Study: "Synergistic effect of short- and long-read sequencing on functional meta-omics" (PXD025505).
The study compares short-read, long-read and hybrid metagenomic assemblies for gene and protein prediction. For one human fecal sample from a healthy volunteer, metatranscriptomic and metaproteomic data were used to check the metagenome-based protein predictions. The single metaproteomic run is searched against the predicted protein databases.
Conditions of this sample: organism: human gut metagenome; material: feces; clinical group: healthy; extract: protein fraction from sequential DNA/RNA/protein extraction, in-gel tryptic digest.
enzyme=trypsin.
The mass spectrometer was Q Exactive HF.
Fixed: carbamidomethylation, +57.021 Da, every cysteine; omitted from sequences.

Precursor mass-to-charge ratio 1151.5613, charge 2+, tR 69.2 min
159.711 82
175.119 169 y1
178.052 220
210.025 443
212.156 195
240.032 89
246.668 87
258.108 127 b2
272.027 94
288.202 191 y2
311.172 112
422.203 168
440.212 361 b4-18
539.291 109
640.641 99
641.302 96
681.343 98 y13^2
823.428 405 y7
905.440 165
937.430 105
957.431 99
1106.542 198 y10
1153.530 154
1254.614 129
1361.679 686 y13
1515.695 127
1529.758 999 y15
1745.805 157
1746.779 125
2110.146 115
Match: EQVTVDTPAPGTPADSLYGDIR (confidence 0.90)
Mods: none | Elemental formula: C99H156N26O37 | Monoisotopic mass: 2301.1125 Da | Matched intensity: 52% | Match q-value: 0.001